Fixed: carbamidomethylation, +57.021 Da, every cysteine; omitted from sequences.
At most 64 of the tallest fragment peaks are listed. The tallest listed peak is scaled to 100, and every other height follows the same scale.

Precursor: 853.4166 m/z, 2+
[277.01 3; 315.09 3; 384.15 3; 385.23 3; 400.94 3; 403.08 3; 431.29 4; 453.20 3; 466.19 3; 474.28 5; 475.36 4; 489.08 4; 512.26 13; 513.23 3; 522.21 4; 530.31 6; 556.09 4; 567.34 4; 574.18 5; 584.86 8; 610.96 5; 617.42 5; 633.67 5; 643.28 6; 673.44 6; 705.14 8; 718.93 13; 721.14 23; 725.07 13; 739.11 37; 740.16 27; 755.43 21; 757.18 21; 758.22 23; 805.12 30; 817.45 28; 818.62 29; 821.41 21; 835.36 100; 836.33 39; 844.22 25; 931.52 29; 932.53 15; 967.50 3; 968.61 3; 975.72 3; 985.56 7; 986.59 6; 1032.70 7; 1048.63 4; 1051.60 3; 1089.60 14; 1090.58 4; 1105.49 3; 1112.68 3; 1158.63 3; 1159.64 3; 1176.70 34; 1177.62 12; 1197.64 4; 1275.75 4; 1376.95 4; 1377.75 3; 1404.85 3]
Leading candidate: NSQTVSGTPITQTES[Formyl]K
Match confidence: 0.25
Also possible: NSQTVSGTPITQT[Formyl]ESK (prob. 0.10)
The peaks do not settle the modification site.
Measured neutral mass: 1704.819 Da
Interpreted peaks (top candidate): 431.29 is b4; 474.28 is y4-18; 512.26 is b5-18; 530.31 is b5; 617.42 is b6; 817.45 is y7-17; 844.22 is precursor-18^2; 931.52 is y8; 932.53 is y8+i; 967.50 is b10-18; 968.61 is b10-17; 985.56 is b10; 1032.70 is y9; 1089.60 is y10; 1090.58 is y10+i; 1158.63 is y11-18; 1176.70 is y11; 1177.62 is y11+i; 1197.64 is b12-17; 1275.75 is y12

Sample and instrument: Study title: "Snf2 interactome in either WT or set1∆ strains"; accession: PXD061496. Species sampled: Saccharomyces cerevisiae. The sample: material: Snf2-GFP affinity purification; extract: GFP nanobody pull-down, in-gel trypsin digest. Proteolytic enzyme: trypsin. Instrument | Orbitrap Fusion. Expect fragment mass errors of up to 0.5 m/z.